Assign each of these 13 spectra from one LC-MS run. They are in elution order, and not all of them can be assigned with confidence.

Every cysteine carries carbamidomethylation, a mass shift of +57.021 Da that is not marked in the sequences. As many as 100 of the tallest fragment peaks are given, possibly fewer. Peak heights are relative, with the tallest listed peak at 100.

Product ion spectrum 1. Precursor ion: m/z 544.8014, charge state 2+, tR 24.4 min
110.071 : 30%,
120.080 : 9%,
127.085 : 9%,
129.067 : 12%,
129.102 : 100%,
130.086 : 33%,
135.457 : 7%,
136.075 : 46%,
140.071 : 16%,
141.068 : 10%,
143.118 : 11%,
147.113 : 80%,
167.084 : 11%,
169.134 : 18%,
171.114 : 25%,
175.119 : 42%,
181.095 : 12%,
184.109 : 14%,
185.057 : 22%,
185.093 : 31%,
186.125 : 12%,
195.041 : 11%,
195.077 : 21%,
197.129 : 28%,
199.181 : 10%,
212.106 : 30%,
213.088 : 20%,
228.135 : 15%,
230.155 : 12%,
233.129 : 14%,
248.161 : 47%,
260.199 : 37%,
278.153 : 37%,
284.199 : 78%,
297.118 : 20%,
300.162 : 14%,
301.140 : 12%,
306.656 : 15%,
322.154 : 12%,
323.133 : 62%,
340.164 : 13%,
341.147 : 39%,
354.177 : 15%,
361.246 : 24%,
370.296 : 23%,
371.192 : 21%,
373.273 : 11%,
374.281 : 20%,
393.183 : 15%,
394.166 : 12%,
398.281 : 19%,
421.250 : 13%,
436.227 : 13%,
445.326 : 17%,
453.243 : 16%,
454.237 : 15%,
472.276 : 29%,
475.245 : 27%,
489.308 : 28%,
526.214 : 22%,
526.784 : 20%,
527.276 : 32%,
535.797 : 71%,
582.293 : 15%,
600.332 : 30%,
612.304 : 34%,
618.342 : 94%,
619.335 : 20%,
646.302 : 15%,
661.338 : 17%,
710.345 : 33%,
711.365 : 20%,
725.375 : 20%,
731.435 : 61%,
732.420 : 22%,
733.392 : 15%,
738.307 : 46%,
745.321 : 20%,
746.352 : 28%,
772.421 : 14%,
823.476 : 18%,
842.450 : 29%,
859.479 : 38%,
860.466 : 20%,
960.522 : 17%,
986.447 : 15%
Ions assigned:
- y1, 147.113
- y2, 248.161
- y3, 361.246
- y4, 489.308
- y5, 618.342
- y6, 731.435
- y7, 859.479
- y8, 960.522
- y1-H2O, 129.102
- y1-NH3, 130.086
- y4-NH3, 472.276
- y5-H2O, 600.332
- y7-NH3, 842.450
- y7-H2O^2, 421.250
- b2-H2O, 212.106
- b2-NH3, 213.088
- b3-H2O, 340.164
- b3-NH3, 341.147
- b4-H2O, 453.243
- b4-NH3, 454.237
- b5-H2O, 582.293
- b6-H2O, 710.345
- prec-H2O^2, 535.797
- int(QIE), 371.192
Shortlist:
- QTQIEQLTK (prob. 99%)
Theoretical neutral mass: 1087.5873 Da
Backbone bonds with an ion: 8 of 8

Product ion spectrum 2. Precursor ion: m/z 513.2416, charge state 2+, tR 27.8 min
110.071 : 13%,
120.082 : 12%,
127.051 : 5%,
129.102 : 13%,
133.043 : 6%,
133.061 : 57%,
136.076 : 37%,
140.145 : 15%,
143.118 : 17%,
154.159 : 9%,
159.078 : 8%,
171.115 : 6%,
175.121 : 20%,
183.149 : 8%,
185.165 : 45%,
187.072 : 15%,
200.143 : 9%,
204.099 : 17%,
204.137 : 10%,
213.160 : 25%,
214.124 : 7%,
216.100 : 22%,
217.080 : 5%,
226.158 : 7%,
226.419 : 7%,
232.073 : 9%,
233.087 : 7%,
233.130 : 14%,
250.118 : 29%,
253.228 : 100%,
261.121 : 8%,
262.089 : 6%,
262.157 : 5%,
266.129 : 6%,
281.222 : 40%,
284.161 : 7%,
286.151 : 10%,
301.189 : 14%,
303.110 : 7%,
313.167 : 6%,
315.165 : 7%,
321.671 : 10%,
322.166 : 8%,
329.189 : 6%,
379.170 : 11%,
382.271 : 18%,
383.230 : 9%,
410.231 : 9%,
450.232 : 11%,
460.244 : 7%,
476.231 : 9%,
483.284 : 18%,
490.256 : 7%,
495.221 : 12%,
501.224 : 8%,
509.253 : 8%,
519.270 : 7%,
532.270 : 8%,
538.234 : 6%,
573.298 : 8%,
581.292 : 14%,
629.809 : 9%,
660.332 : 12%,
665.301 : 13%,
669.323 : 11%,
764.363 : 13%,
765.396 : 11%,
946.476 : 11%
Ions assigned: no assignments
Shortlist: no reliable match

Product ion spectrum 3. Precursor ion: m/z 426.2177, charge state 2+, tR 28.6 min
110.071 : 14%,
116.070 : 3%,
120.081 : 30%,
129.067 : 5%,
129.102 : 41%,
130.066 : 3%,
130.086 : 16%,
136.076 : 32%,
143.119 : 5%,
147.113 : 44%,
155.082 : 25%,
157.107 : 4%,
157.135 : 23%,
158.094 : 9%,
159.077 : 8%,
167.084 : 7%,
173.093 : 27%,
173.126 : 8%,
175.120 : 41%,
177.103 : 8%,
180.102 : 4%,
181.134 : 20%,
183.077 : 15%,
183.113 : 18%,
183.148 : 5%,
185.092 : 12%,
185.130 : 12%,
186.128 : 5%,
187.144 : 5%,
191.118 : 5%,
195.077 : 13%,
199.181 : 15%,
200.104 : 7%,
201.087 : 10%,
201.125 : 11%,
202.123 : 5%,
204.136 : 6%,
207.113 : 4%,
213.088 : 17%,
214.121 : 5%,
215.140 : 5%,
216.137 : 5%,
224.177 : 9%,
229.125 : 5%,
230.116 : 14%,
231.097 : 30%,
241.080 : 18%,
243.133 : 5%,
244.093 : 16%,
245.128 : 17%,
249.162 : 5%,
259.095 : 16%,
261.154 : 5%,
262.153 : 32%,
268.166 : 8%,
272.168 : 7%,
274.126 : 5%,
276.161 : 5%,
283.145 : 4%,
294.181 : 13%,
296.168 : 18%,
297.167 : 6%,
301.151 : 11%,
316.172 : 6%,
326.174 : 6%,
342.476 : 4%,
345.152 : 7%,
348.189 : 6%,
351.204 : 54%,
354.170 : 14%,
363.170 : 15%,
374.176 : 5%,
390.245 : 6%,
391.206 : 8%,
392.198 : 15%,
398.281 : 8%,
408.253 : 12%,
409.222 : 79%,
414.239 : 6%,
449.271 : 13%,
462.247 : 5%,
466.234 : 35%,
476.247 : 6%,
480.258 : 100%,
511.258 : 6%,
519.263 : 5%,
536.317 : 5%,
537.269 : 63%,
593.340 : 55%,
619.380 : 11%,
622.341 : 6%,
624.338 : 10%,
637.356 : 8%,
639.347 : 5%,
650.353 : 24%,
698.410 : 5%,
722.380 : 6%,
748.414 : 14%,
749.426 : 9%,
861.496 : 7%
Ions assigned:
- y1, 175.120
- y2, 262.153
- y3, 409.222
- y4, 480.258
- y5, 593.340
- y6, 722.380
- b2, 259.095
- y1-NH3, 158.094
- y2-NH3, 245.128
- y3-H2O, 391.206
- y3-NH3, 392.198
- y4-H2O, 462.247
- b2-H2O, 241.080
- b3-H2O, 354.170
- a2, 231.097
- imm(F), 120.081
Shortlist:
- EELAFSR (prob. 95%)
Theoretical neutral mass: 850.4185 Da
Backbone bonds with an ion: 6 of 6

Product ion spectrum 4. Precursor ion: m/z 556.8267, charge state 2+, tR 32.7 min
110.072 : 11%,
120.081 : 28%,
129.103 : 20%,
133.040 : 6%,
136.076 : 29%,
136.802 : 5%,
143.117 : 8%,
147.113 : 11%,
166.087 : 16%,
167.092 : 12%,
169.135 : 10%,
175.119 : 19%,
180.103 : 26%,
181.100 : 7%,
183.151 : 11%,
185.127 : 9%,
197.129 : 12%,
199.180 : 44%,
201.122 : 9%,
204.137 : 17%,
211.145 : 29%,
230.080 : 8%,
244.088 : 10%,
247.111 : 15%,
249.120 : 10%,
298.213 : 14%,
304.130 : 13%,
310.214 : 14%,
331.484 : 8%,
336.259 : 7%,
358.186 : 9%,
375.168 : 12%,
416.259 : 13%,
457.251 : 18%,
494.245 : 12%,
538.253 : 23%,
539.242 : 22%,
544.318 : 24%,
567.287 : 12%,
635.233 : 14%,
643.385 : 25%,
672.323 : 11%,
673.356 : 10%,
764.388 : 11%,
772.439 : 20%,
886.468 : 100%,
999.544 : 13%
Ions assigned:
- y1, 175.119
- y4, 416.259
- y5, 544.318
- y6, 643.385
- y7, 772.439
- y8, 886.468
- y9, 999.544
- a2, 199.180
Shortlist:
- IINEVQGIAR (prob. 99%)
Theoretical neutral mass: 1111.6350 Da
Backbone bonds with an ion: 7 of 9

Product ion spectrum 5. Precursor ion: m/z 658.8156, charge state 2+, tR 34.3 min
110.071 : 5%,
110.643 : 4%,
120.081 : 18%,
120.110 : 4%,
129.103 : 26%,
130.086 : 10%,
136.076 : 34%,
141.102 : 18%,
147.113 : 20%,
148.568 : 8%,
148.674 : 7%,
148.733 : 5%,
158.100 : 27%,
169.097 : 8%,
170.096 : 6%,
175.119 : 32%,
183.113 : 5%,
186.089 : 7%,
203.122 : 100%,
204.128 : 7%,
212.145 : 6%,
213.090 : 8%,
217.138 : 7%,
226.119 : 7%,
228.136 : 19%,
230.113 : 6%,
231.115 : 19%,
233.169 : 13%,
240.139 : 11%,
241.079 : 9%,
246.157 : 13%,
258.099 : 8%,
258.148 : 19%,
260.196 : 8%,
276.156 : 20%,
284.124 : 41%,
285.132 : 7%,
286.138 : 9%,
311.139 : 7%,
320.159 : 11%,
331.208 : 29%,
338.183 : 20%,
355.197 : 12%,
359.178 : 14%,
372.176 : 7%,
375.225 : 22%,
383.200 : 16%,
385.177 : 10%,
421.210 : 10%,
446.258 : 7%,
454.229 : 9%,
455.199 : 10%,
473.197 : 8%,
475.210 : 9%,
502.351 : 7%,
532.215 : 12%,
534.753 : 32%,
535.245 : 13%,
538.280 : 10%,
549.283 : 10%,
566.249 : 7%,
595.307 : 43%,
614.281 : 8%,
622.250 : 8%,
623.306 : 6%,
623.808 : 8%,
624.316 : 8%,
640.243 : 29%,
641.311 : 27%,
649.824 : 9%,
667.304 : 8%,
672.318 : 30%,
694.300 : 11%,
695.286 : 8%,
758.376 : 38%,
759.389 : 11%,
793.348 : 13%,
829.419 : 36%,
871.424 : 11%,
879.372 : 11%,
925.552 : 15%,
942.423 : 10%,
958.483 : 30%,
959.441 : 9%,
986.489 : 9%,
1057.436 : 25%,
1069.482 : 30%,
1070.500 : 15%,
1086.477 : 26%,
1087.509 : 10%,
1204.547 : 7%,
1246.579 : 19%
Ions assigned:
- y1, 147.113
- y2, 276.156
- y3, 375.225
- y4, 538.280
- y5, 595.307
- y6, 758.376
- y7, 829.419
- b2, 231.115
- b3, 359.178
- y1-H2O, 129.103
- y1-NH3, 130.086
- y2-H2O, 258.148
- y9-NH3, 1069.482
- y9-H2O^2, 534.753
- y9-NH3^2, 535.245
- a2, 203.122
- int(GYV), 320.159
- imm(Y), 136.076
Shortlist:
- MVQEAYGYVEK (prob. 99%)
Theoretical neutral mass: 1315.6118 Da
Backbone bonds with an ion: 9 of 10

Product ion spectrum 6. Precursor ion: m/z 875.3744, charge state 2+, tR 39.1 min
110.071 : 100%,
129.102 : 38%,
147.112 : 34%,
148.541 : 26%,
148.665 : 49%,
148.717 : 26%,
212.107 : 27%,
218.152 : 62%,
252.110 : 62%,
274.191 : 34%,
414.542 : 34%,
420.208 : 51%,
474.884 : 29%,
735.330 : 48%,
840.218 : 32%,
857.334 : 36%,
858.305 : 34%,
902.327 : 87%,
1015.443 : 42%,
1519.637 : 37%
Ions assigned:
- y1, 147.112
- y2, 218.152
- y4, 420.208
- y6, 735.330
- b2, 252.110
- b7, 902.327
- y1-H2O, 129.102
- imm(H), 110.071
Shortlist:
- HNDDEQYIWESDAK (prob. 90%)
Theoretical neutral mass: 1748.7278 Da
Backbone bonds with an ion: 6 of 13

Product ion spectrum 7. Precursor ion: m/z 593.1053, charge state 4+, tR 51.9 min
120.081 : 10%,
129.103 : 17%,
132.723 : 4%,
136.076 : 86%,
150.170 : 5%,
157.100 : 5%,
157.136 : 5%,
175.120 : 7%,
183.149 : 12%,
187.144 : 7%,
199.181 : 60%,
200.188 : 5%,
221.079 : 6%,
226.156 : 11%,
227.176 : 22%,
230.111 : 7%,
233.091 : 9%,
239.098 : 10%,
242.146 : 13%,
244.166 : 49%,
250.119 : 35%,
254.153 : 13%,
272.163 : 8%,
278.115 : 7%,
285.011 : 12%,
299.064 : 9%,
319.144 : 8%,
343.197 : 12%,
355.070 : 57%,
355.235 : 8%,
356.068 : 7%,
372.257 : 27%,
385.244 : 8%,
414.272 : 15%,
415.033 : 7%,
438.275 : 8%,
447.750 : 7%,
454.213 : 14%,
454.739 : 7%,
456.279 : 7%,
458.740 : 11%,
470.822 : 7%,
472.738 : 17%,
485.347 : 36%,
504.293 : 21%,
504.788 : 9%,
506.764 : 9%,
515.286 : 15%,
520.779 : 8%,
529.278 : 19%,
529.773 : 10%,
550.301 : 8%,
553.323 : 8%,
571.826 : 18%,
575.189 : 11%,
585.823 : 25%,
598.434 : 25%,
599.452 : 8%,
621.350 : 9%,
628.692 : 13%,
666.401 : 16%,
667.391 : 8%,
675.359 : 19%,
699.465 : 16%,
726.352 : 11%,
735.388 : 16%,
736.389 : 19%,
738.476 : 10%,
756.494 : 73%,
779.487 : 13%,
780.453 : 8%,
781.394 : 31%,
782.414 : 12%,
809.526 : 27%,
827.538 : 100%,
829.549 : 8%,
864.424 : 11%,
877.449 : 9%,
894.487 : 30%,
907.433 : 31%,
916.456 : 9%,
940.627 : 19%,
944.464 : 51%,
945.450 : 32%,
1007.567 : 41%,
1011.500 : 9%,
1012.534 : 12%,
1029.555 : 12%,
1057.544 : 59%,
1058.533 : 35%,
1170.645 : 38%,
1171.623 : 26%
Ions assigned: no assignments
Shortlist: none found

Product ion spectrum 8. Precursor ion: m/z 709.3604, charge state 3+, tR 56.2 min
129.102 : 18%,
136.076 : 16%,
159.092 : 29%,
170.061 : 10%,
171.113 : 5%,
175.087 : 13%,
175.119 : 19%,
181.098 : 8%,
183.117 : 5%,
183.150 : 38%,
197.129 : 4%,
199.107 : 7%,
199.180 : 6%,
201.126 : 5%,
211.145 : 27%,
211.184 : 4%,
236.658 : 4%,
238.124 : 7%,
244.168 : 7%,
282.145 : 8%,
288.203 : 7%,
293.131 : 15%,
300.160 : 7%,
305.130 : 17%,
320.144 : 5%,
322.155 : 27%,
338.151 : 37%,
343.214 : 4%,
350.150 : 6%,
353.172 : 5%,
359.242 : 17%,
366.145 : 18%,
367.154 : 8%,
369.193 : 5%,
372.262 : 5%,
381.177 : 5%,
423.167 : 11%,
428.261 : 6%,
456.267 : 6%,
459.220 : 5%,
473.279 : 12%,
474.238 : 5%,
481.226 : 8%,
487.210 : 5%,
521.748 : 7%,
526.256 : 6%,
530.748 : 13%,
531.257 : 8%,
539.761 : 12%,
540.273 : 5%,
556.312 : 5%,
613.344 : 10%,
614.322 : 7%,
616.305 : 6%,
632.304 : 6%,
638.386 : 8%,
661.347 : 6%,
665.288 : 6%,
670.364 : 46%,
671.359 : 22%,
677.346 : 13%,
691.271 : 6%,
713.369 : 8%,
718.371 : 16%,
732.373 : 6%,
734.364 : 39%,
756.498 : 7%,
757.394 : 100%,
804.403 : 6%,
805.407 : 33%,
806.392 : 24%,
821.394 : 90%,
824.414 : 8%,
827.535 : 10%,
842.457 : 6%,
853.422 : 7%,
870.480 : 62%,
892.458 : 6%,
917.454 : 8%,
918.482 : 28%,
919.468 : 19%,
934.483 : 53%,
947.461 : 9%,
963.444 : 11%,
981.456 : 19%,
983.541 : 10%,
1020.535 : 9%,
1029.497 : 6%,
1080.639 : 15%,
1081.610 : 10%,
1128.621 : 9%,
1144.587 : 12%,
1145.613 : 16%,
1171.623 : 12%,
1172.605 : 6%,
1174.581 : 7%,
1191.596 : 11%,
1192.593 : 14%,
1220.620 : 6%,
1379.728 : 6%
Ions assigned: no assignments
Shortlist: unassigned

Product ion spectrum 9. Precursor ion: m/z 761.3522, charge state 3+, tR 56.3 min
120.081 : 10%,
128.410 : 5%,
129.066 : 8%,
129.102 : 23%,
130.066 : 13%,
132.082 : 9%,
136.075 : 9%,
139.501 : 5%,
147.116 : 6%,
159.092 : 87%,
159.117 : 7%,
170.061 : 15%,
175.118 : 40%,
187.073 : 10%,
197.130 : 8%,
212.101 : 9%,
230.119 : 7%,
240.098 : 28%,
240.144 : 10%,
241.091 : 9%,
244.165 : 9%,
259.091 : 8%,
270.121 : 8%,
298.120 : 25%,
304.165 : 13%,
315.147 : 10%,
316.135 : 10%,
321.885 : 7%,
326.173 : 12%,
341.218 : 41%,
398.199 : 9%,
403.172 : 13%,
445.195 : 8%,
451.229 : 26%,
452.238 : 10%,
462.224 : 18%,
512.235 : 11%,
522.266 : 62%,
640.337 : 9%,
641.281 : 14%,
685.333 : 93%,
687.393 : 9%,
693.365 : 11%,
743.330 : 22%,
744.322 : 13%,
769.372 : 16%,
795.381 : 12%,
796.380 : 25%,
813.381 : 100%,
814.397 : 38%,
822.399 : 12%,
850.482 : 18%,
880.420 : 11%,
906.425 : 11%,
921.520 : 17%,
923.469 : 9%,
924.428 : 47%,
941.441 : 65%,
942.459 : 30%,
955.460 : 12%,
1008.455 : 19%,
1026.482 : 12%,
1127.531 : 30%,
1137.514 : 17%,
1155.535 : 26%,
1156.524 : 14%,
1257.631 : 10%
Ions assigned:
- y1, 175.118
- y2, 304.165
- y3, 451.229
- y4, 522.266
- y5, 685.333
- y6, 813.381
- y7, 941.441
- y8, 1127.531
- b9, 1026.482
- b10, 1155.535
- y6-H2O, 795.381
- y6-H2O^2, 398.199
- y7-NH3, 924.428
- y7-H2O^2, 462.224
- b2-H2O, 240.098
- b6-H2O, 693.365
- b7-H2O, 822.399
- b8-NH3, 880.420
- b9-H2O, 1008.455
- b10-H2O, 1137.514
- int(EG), 187.073
- int(PV), 197.130
- int(EE), 259.091
- int(WQ), 315.147
- int(PVE), 326.173
- int(PVEGE), 512.235
- int(PVEGEE), 641.281
- imm(F), 120.081
- imm(Y), 136.075
- imm(W), 159.092
Shortlist:
- EQEKPVEGEEWQQYAFER (prob. 99%)
Theoretical neutral mass: 2281.0287 Da
Backbone bonds with an ion: 9 of 17

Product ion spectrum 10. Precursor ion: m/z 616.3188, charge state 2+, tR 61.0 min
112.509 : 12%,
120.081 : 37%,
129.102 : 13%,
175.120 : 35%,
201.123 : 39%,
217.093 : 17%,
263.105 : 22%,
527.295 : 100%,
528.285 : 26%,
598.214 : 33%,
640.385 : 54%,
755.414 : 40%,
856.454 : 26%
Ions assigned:
- y1, 175.120
- y5, 527.295
- y6, 640.385
- y7, 755.414
- y8, 856.454
- b2, 263.105
- imm(F), 120.081
Shortlist:
- FDLTDIPPSAR (prob. 95%)
Theoretical neutral mass: 1230.6245 Da
Backbone bonds with an ion: 6 of 10

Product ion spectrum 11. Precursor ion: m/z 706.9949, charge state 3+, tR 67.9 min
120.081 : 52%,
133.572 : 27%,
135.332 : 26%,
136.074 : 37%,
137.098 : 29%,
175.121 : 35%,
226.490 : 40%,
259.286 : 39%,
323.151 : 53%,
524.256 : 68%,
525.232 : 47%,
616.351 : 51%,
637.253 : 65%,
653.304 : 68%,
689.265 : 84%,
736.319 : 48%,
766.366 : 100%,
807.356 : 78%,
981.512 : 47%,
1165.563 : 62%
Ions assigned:
- y1, 175.121
- y4, 524.256
- y5, 653.304
- y6, 766.366
- y10, 1165.563
- b3, 323.151
- b6, 637.253
- b7, 736.319
- b8, 807.356
- imm(F), 120.081
- imm(Y), 136.074
Shortlist:
- HANPCGVAFGDNLLEAYDR (prob. 90%)
Theoretical neutral mass: 2117.9589 Da
Backbone bonds with an ion: 9 of 18

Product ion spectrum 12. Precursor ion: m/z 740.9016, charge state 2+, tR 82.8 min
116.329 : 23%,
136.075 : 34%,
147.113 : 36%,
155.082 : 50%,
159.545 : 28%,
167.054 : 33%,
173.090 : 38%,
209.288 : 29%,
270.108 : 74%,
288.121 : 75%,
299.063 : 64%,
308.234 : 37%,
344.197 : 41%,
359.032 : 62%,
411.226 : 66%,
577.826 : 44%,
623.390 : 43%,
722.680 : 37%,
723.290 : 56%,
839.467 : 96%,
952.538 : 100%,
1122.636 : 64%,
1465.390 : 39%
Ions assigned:
- y1, 147.113
- y3, 411.226
- y7, 839.467
- y8, 952.538
- y10, 1122.636
- b3, 288.121
- b3-H2O, 270.108
- imm(Y), 136.075
Shortlist:
- ASEAGLLTDVLTYK (prob. 90%)
Theoretical neutral mass: 1479.7821 Da
Backbone bonds with an ion: 6 of 13

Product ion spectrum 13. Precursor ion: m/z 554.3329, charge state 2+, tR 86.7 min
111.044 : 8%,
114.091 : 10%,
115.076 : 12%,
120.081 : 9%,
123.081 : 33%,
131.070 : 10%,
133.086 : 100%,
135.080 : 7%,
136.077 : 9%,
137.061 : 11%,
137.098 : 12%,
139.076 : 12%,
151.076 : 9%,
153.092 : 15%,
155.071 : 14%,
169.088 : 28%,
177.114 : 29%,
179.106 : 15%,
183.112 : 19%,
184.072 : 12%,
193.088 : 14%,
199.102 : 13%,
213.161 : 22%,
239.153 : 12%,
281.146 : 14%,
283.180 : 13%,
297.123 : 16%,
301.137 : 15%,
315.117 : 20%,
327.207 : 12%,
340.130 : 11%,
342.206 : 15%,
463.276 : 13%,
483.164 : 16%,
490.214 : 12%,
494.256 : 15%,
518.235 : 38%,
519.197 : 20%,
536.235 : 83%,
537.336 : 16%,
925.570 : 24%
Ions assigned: no assignments
Shortlist: no reliable match

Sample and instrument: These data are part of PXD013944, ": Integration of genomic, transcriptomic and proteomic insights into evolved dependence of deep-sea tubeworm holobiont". Trophosome proteins extracted, separated by SDS-PAGE, in-gel trypsin digested; LC-MS/MS on LTQ Orbitrap; Mascot search against host and symbiont databases, emPAI quantitation. Recorded for this sample: organism: Paraescarpia echinospica with endosymbiont; material: trophosome; setting: deep-sea cold seep. Enzyme used for proteolysis: trypsin. Instrument: LTQ Orbitrap.